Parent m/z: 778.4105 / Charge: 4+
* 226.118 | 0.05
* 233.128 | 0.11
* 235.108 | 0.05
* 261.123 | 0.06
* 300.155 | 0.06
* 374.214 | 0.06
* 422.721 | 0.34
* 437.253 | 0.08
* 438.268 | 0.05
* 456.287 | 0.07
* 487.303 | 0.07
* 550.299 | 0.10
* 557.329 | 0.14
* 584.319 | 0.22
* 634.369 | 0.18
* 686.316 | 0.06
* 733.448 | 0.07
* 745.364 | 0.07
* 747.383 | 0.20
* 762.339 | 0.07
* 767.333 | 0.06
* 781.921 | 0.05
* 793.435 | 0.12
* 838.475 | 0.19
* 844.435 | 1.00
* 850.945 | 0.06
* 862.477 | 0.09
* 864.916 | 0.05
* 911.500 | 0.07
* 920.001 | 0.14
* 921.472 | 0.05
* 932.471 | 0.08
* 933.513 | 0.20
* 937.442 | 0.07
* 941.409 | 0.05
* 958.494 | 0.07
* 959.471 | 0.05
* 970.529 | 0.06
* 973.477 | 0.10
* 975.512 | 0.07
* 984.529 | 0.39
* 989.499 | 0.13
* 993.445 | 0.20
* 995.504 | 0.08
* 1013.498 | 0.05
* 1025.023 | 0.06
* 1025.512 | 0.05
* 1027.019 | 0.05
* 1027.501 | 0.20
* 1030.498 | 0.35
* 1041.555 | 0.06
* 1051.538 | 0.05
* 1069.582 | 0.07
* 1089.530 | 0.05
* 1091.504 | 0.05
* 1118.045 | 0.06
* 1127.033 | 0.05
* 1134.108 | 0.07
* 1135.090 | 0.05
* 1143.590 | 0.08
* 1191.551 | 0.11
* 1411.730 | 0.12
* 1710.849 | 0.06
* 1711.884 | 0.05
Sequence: VDKLTPQEVGLRPELYELGEPYFYVR - 99%
Precursor mass error: +0.1 ppm
Intensity explained: 55%
Backbone bonds with an ion: 13 of 25
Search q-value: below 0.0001
Stretches of unproven order: V1-L4, P6-E8, V9-E14, Y24-R26
Ion assignments:
| m/z | ion |
|---|---|
| 226.12 | PQ internal |
| 233.13 | PY-28 internal |
| 261.12 | PY internal |
| 300.16 | ELG internal |
| 422.72 | y6^2 |
| 437.25 | y3 |
| 438.27 | b4-18 |
| 456.29 | b4 |
| 557.33 | b5 |
| 584.32 | y4 |
| 747.38 | y5 |
| 781.92 | b14^2 |
| 838.48 | b15^2 |
| 844.44 | y6 |
| 911.50 | b8 |
| 920.00 | b16^2 |
| 973.48 | y7 |
| 975.51 | b17-18^2 |
| 984.53 | b17^2 |
| 1030.50 | y8 |
| 1069.58 | b19^2 |
| 1134.11 | b20^2 |
| 1143.59 | y9 |
Further peaks fit a co-eluting peptide: GFHGVGPDLGEANYDWRNPVAEVFIARQ, charge 4, m/z 779.39; its peaks: y3 374.21, y5 634.37, y7 862.48, y8 933.51

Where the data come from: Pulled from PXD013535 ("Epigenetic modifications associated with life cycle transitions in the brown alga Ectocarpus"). In terms of species, the sample is from Ectocarpus siliculosus. Digest: trypsin. Mass spectrometer Q Exactive HF-X, fragmentation HCD.